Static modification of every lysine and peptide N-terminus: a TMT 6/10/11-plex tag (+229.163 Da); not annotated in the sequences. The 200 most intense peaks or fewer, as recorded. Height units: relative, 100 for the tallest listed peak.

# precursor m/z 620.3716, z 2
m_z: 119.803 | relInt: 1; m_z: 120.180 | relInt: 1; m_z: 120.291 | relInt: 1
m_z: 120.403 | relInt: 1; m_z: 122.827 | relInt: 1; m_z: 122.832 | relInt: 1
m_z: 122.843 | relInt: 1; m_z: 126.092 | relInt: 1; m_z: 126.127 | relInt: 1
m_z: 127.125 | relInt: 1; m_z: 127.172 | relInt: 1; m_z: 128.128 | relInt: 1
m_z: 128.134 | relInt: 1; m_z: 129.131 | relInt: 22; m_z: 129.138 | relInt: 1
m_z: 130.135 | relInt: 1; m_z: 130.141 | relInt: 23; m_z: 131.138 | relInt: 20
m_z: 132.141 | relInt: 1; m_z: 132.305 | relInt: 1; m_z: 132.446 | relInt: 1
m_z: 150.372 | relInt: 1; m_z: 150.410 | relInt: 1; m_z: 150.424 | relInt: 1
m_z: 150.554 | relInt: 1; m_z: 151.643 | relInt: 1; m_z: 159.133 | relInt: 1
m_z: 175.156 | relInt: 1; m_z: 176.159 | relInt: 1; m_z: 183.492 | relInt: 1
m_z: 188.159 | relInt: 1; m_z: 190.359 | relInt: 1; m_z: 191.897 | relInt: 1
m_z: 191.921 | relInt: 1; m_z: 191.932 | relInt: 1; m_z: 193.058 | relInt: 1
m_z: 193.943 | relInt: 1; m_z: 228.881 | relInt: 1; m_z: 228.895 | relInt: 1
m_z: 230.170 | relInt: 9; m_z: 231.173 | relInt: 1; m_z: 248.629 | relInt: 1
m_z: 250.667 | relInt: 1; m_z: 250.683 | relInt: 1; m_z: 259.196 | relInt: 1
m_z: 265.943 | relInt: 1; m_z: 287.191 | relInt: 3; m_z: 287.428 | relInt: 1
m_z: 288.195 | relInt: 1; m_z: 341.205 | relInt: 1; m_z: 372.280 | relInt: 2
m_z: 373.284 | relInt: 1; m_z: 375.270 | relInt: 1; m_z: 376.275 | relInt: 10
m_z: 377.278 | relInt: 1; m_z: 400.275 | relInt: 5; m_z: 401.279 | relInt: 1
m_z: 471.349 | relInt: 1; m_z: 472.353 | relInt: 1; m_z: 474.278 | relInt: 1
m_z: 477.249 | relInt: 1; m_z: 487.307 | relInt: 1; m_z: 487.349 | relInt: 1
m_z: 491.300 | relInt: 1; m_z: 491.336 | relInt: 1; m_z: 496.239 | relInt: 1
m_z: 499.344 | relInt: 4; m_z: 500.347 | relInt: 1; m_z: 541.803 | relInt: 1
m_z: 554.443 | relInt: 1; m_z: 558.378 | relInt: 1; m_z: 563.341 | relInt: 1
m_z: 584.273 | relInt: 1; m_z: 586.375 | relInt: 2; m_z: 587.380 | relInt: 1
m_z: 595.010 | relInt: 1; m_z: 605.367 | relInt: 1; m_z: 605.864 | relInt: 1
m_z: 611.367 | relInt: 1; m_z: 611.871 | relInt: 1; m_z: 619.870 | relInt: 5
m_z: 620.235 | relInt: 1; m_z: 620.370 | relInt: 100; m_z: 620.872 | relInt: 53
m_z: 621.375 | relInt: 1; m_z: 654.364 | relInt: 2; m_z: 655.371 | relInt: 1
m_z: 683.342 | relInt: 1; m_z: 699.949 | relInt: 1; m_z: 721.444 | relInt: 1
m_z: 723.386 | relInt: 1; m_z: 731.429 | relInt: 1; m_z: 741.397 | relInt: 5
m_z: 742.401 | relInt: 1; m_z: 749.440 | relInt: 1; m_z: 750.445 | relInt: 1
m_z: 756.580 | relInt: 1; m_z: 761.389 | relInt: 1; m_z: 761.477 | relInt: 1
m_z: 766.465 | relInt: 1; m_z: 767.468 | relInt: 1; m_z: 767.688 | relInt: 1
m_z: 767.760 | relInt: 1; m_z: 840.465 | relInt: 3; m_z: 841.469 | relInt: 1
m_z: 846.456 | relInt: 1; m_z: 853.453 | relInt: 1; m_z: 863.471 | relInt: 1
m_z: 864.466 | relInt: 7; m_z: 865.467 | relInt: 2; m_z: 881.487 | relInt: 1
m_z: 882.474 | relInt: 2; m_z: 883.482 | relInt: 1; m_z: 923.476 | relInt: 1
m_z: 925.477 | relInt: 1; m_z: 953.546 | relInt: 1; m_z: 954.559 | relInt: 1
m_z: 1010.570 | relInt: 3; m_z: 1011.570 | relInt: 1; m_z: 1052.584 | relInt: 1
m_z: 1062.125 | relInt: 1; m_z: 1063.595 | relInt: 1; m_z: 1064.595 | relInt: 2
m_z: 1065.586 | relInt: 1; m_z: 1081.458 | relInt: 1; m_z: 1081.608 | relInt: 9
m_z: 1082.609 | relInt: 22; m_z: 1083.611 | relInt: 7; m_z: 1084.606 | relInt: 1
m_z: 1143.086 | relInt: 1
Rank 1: GLVSYDK
Match confidence: very high, 99%
PTMs: only the fixed ones
Mass error: +0.8 ppm
Explained intensity: 79%
Cleavages seen: 6 of 6
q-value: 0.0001
Observed mass: 1238.729 Da
Annotation: 620.37 p^2, 620.87 p^2 iso1, 130.14 tag reporter, 129.13 tag reporter, 131.14 tag reporter, 376.28 y1, 230.17 whole tag, 864.47 b6, 400.28 b2, 741.40 y4, 499.34 b3, 287.19 b1, 840.47 y5, 372.28 a2, 586.38 b4, 865.47 b6 iso1, 654.36 y3, 742.40 y4 iso1, 130.14 tag reporter, 377.28 y1 iso1, 471.35 a3, 621.38 p^2 iso2, 749.44 b5, 491.30 y2, 953.55 y6, 500.35 b3 iso1, 841.47 y5 iso1, 611.37 p-H2O^2, 587.38 b4 iso1, 231.17 whole tag iso1, 721.44 a5, 401.28 b2 iso1, 731.43 b5-H2O, 127.13 tag reporter, 132.14 tag reporter iso1, 259.20 a1, 128.13 tag reporter, 128.13 tag reporter, 373.28 a2 iso1, 126.13 tag reporter, 655.37 y3 iso1, 558.38 a4, 472.35 a3 iso1, 846.46 b6-H2O, 611.87 p-H2O^2 iso1, 750.45 b5 iso1, 129.14 tag reporter, 723.39 y4-H2O, 288.20 b1 iso1, 474.28 y2-NH3

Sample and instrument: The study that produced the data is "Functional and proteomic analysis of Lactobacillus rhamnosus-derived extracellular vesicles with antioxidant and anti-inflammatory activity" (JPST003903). Taxon: Lacticaseibacillus rhamnosus. Recorded for this sample: strain: BS-Pro-8 (KCTC 15876BP); material: bacterial vesicles (extracellular vesicles and cell-derived vesicles, pooled); method: TMT 6-plex, nano-LC C18, Orbitrap Exploris 480; tmt channels: extracellular vesicles and cell-derived vesicles. The proteins were cleaved with trypsin. The spectra were recorded with HCD fragmentation.